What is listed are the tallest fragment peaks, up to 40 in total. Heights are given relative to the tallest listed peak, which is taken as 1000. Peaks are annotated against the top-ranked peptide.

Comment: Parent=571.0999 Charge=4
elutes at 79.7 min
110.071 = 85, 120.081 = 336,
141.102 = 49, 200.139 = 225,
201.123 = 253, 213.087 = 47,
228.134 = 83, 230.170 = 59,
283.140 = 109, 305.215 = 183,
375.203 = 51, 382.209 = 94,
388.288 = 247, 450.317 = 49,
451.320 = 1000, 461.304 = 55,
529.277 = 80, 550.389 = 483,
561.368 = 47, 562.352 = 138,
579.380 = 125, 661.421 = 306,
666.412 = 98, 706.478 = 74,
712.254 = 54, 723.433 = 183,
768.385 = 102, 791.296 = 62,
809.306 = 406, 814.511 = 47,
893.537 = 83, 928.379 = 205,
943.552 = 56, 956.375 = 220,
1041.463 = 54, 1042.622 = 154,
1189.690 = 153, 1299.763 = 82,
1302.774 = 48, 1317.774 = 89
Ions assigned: 451.320 (y1), 550.389 (y2), 706.478 (y4), 661.421 (b3), 943.552 (b6), 1042.622 (b7), 1189.690 (b8), 1302.774 (b9), 201.123 (a2), 283.140 (internal PAN), 382.209 (internal PANV), 529.277 (internal PANVF), 120.081 (imm. F), 305.215 (whole tag)
Likeliest peptide: DIK(tmtpro)PANVFITATGVVK(tmtpro)
Estimated confidence: confident
Elemental formula: C93[13C]14H179N21[15N]4O28; Monoisotopic mass: 2280.3702 Da; Bonds covered: 8 of 15; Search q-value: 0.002; From protein: Serine/threonine-protein kinase Nek7 (Nek7, D3ZBE5)

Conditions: Source species: Rattus norvegicus. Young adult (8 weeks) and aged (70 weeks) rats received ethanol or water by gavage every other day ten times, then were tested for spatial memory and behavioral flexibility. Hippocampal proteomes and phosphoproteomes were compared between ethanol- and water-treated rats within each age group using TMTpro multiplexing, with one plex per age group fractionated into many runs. Experimental condition: material: hippocampus; time: young adult (8 weeks old at start); tmt mix: ethanol gavage and water gavage rats; fraction: 13. The digest was prepared with trypsin. Spectrometer: Q Exactive HF.